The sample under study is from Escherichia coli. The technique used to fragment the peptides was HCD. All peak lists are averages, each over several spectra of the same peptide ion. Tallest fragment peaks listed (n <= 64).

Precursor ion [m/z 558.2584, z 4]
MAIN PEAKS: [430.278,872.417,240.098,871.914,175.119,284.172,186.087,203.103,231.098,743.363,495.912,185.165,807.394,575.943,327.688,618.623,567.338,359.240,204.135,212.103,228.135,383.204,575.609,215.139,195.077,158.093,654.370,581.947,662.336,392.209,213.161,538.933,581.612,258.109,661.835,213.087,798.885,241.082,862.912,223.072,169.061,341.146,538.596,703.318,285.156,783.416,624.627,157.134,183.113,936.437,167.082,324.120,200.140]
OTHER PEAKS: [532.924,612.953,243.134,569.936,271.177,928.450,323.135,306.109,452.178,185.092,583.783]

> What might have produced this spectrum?
EQTEEQYRPNGDESHAALR (confidence 99%)

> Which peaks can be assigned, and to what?
y1 175.119 | y3 359.240 | y4 430.278 | y5 567.338 | y5++ 284.172 | y6 654.370 | y6++ 327.688 | y7 783.416 | y7++ 392.209 | y11++ 583.783 | y12++ 661.835 | y13++ 743.363 | y13+++ 495.912 | y14++ 807.394 | y14+++ 538.596 | y15++ 871.914 | y15+++ 581.612 | y16++ 936.437 | y16+++ 624.627 | b2 258.109 | y1-NH3 158.093 | y2-NH3 271.177 | y7-H2O++ 383.204 | y14-NH3++ 798.885 | y15-H2O++ 862.912 | b2-H2O 240.098 | b2-NH3 241.082 | b3-H2O 341.146 | int TE-CO 203.103 | int PN 212.103 | int TE-H2O 213.087 | int TE 231.098 | y14+++ isotope 538.933 | y15+++ isotope 581.947 | y12++ isotope 662.336 | y15++ isotope 872.417

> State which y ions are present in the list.
y1, y3, y4, y5, y6, y7, y11, y12, y13, y14, y15 and y16.

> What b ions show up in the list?
b2.

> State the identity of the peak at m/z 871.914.
It is y15++ at m/z 871.914: the last 15 residues (EQYRPNGDESHAALR), charge 2+.

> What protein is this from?
Flagellar M-ring protein (fliF, P25798), residues 273 to 291.